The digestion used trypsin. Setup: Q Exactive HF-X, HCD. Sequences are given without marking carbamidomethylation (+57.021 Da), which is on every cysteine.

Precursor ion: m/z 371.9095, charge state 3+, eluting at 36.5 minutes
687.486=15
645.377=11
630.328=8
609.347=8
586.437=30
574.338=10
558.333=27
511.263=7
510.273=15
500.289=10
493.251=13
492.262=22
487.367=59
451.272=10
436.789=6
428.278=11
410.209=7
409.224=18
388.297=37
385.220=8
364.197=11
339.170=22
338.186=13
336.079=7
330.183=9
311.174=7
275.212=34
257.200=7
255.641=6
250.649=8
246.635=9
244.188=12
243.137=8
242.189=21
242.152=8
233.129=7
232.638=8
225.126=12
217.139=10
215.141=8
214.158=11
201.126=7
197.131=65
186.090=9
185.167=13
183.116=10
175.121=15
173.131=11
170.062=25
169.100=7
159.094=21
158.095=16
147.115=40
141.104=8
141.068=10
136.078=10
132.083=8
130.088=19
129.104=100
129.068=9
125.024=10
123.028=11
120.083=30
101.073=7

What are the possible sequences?
QLNATVVLKK
Estimated probability: 99%
Runners-up: none

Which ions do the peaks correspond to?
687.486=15 y6+
645.377=11 unassigned
630.328=8 unassigned
609.347=8 b6-H2O+
586.437=30 y5+
574.338=10 unassigned
558.333=27 unassigned
511.263=7 b5-NH3+
510.273=15 b5-H2O+
500.289=10 unassigned
493.251=13 unassigned
492.262=22 unassigned
487.367=59 y4+
451.272=10 unassigned
436.789=6 y8++
428.278=11 y8-NH3++
410.209=7 b4-NH3+
409.224=18 b4-H2O+
388.297=37 y3+
385.220=8 unassigned
364.197=11 unassigned
339.170=22 b3-NH3+
338.186=13 b3-H2O+
336.079=7 unassigned
330.183=9 unassigned
311.174=7 unassigned
275.212=34 y2+
257.200=7 y2-H2O+
255.641=6 unassigned
250.649=8 unassigned
246.635=9 unassigned
244.188=12 y4++
243.137=8 unassigned
242.189=21 unassigned
242.152=8 b2+
233.129=7 unassigned
232.638=8 unassigned
225.126=12 b2-NH3+
217.139=10 unassigned
215.141=8 unassigned
214.158=11 a2+
201.126=7 unassigned
197.131=65 unassigned
186.090=9 unassigned
185.167=13 unassigned
183.116=10 unassigned
175.121=15 unassigned
173.131=11 unassigned
170.062=25 unassigned
169.100=7 unassigned
159.094=21 unassigned
158.095=16 unassigned
147.115=40 y1+
141.104=8 unassigned
141.068=10 unassigned
136.078=10 unassigned
132.083=8 unassigned
130.088=19 y1-NH3+
129.104=100 y1-H2O+
129.068=9 unassigned
125.024=10 unassigned
123.028=11 unassigned
120.083=30 unassigned
101.073=7 a1+

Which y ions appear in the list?
y1, y2, y3, y4, y5, y6 and y8.

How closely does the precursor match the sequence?
We calculate m/z 371.9045, so the error is +13.4 ppm.

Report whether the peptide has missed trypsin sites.
The chain stayed uncut after K9, which makes 1.